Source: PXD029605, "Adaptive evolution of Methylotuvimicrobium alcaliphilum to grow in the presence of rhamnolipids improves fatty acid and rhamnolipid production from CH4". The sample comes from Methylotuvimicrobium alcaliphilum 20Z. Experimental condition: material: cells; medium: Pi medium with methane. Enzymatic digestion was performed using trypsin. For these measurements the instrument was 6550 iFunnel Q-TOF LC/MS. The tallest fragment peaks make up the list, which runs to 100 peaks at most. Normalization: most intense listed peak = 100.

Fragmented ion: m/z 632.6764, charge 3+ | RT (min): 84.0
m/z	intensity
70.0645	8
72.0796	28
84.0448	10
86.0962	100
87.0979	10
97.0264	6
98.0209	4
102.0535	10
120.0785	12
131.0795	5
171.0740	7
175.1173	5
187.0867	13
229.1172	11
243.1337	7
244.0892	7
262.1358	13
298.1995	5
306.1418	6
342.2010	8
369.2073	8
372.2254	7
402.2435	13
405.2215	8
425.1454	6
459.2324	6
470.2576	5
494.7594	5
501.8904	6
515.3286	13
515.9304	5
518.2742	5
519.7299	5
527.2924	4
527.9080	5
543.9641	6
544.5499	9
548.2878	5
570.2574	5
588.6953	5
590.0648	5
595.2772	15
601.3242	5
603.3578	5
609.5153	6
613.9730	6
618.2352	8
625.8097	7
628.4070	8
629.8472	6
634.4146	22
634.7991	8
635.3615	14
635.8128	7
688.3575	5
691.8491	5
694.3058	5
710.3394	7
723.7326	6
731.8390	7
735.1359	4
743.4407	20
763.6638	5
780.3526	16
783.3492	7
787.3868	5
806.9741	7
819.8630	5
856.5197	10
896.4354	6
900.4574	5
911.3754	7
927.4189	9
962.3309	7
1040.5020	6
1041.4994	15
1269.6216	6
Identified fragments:
| m/z | ion |
|---|---|
| 70.0645 | imm(P) |
| 72.0796 | imm(V) |
| 84.0448 | imm(E-H2O) |
| 86.0962 | imm(L/I) |
| 87.0979 | imm(L/I) iso1 |
| 102.0535 | imm(E) |
| 120.0785 | imm(F) |
| 175.1173 | y(1) |
| 342.2010 | internal-LLD |
| 372.2254 | y(6) 2+ |
| 402.2435 | y(3) |
| 515.3286 | y(4) |
| 628.4070 | y(5) |
| 743.4407 | y(6) |
| 780.3526 | b(8) |
| 856.5197 | y(7) |
| 927.4189 | b(9) |
| 1040.5020 | b(10) |
ID: NPPVGEEGFLLDLLINR
Estimated confidence: very high, 99%
Modifications: none | Calculated mass: 1895.0153 Da | Precursor error: -4.2 ppm | Bond coverage: 8 of 16 | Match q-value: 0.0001 | Species: Methylotuvimicrobium alcaliphilum | Neutral mass: 1895.007 Da | Residues the ladder does not order: N1-G8, I15-N16